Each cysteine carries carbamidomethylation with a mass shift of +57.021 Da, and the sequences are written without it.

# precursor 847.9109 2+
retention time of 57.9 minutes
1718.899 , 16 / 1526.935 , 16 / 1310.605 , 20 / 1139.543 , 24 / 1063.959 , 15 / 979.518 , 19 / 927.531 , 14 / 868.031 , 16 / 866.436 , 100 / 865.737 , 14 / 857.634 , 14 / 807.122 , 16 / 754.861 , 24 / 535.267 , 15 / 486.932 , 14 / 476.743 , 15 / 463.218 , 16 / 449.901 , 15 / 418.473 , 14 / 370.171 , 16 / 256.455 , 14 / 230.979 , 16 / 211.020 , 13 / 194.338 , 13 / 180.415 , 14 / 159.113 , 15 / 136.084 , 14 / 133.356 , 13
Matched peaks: 866.436 (y8), 1139.543 (y10), 754.861 (y14^2), 1310.605 (y12), 979.518 (y9), 370.171 (PTGN internal), 159.113 (a2)
Shortlist:
  SVPTGNCLPSSYSVAR: 90%
PTMs: only the fixed ones; Chemical formula: C71H115N21O25S; Calculated monoisotopic mass: 1693.8094 Da; Precursor mass error: -1.3 ppm; Matched intensity: 41%; Bonds covered: 5 of 15; Taxon: Sparus aurata; Order taken from the database: S1-V2, P3-T4, G5-N6, P9-R16

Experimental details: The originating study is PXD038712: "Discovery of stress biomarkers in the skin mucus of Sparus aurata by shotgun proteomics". The sample comes from Sparus aurata. Sample details: material: skin mucus; treatment: hypoxia. Proteins were subjected to digestion with trypsin. Data acquired on Q Exactive.